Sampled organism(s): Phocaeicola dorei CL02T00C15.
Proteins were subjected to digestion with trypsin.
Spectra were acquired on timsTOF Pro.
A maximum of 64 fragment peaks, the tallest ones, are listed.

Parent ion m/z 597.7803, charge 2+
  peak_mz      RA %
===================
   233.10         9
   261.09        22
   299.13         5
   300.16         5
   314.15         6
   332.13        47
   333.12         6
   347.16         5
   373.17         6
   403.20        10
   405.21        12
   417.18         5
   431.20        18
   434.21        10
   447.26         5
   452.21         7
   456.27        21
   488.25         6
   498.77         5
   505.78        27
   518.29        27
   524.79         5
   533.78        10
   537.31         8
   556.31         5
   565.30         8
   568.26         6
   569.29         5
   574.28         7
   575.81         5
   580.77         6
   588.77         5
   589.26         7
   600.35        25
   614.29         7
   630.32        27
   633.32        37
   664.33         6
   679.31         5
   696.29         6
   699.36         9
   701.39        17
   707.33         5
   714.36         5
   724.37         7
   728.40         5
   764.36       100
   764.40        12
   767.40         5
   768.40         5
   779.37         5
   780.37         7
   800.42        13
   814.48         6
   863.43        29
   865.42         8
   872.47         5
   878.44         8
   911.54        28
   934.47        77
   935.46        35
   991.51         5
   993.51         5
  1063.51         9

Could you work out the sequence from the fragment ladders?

The precursor has m/z 597.7803 and charge 2+, which gives a neutral mass of 1193.546 Da.

Beginning at water plus a proton (19.018), read the y ions from the C-terminus:
y? 405.21: +386.19 = residues not identified by this step
y? 518.29: +113.08 = L/I
y? 633.32: +115.03 = D
y? 764.36: +131.04 = M
y? 863.43: +99.07 = V
y? 934.47: +71.04 = A
y? 1063.51: +129.04 = E
MH+ - last y ion: 131.04 = M

b series, N-terminal residue first, counted from a proton (1.007):
b2 261.09: +260.08 = a gap that could be E + M
b3 332.13: +71.04 = A
b4 431.20: +99.07 = V

Putting the steps together: MEAVMDL{386.19}. This is not a full sequence. Each L may be isoleucine.

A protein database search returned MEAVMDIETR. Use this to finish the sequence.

ETR accounts for the 386.19 gap (calc. 386.191).
Calculated mass 1193.542 Da; observed 1193.546 Da.

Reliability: 0.99
Marked peaks:
233.10	a2
261.09	b2
300.16	int(EAV)
332.13	b3
403.20	a4
405.21	y3
417.18	int(AVMD)
431.20	b4
518.29	y4
588.77	precursor-H2O²⁺
589.26	precursor-NH3²⁺
633.32	y5
764.36	y6
863.43	y7
934.47	y8
1063.51	y9